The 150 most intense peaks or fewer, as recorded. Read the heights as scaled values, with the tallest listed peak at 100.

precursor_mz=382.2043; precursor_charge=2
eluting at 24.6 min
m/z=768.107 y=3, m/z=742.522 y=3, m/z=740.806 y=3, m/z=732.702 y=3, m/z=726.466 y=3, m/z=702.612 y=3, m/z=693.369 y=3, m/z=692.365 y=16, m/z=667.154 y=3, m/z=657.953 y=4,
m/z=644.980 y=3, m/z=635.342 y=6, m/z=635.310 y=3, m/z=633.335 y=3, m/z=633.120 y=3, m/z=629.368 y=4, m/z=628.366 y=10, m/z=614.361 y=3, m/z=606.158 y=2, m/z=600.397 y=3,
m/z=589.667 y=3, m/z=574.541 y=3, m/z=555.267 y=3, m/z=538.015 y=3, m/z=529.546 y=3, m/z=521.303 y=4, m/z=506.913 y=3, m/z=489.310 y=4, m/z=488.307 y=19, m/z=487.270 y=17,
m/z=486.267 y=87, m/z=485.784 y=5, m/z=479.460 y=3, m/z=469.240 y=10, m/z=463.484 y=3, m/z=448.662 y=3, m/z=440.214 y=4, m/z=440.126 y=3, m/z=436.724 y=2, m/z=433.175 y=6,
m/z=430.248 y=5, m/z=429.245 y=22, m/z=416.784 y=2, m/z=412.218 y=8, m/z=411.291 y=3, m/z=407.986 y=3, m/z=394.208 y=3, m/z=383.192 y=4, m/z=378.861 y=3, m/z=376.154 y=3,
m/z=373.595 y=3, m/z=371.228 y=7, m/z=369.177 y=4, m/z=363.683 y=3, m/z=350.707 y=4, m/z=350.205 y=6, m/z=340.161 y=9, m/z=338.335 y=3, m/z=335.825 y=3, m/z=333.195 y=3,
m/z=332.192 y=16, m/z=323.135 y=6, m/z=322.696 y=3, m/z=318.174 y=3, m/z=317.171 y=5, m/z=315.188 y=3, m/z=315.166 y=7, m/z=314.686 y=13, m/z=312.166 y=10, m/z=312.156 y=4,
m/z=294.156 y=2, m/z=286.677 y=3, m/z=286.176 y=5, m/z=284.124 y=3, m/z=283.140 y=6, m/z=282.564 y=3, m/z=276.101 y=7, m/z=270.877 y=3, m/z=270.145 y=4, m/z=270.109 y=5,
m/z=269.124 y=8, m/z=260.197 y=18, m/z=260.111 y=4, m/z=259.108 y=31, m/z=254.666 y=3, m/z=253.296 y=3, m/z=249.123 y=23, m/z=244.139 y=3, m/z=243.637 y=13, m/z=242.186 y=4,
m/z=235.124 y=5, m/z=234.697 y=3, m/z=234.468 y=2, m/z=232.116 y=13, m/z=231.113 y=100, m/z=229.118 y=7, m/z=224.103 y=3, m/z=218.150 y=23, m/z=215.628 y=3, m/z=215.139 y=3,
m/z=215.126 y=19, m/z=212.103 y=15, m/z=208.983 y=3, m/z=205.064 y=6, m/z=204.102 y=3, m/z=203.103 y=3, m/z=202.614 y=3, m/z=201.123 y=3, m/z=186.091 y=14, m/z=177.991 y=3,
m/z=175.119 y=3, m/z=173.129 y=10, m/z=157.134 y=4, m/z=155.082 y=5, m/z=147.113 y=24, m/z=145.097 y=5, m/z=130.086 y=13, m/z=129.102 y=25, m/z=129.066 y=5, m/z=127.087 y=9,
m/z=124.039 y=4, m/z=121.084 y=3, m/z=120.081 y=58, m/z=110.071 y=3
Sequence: AGM[+15.9949]VEIK
Confidence in the match: probable, 90%
Other possibilities: none close
Precursor mass error: -0.7 ppm | Explained intensity: 19% | Cleavages seen: 5 of 6 | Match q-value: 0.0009 | From protein: Glycine--tRNA ligase (CHLRE_05g233800v5, A0A2K3DRT1) | Protein positions: 513-519 | Neutral mass: 762.394 Da
Fragment ions: b_2 (129.066) | y_1-H2O (129.102) | y_1-NH3 (130.086) | y_1 (147.113) | b_3-CH4SO (212.103) | y_2-H2O (242.186) | y_2 (260.197) | b_3 (276.101) | precursor-CH4SO²⁺ (350.205) | precursor-CH4SO²⁺ isotope (350.707) | y_3-H2O (371.228) | b_5-CH4SO (440.214) | y_4 (488.307) | y_4 isotope (489.310) | y_6-CH4SO (628.366) | y_6-CH4SO isotope (629.368) | y_5 (635.342) | y_6 (692.365) | y_6 isotope (693.369)
Probable second peptide in the scan: EFGPNAK, 2+, precursor 381.69. Ions: y_2 (218.150) | y_3 (332.192) | y_4 (429.245) | y_5 (486.267) | y_6 (633.335)

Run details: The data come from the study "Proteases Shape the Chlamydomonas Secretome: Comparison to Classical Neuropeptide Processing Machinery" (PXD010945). The sample was prepared from Chlamydomonas reinhardtii. Sample conditions: material: soluble secretome of mating gametes; extract: SDS-PAGE gel slice, tryptic digest. Digestion protease: trypsin. Which instrument? Orbitrap Fusion.